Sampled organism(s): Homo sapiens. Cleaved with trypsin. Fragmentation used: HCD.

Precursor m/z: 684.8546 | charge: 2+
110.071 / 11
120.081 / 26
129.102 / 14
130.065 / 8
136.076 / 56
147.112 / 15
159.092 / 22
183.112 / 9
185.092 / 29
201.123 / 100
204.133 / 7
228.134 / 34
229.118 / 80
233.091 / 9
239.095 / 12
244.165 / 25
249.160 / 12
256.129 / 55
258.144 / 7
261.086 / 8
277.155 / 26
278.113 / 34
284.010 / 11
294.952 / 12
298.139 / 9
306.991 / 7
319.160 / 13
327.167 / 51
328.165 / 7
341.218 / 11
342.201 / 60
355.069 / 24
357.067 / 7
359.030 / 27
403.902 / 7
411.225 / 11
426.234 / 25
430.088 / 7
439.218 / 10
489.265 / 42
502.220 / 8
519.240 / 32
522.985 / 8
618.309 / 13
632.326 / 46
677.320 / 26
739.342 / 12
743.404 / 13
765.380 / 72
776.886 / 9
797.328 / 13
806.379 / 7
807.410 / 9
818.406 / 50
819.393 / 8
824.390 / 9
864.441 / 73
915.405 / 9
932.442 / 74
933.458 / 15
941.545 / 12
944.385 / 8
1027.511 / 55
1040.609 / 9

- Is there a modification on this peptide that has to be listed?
  Yes (deamidation on Q7).

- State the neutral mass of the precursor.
  (m/z − 1.00728) × 2 = 1367.695 Da.

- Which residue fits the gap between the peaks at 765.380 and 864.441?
  The gap comes to 99.061. The residue that fits is valine (V), residue mass 99.068.

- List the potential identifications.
  DILYVFQ(+0.98)GIDGK
Conf.: firm

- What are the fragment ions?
  120.081,imm F
129.102,y1-H2O
136.076,imm Y
147.112,y1
201.123,a2
204.133,y2
229.118,b2
319.160,y3
342.201,b3
489.265,y5
618.309,y6
765.380,y7
864.441,y8
1027.511,y9

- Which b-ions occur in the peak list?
  b2 and b3.

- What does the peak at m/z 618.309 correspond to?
  The ion y6 accounts for m/z 618.309: the last 6 residues (QGIDGK), charge 1+.

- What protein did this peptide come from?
  Gamma-tubulin complex component 3 (TUBGCP3, Q96CW5), residues 253 to 264.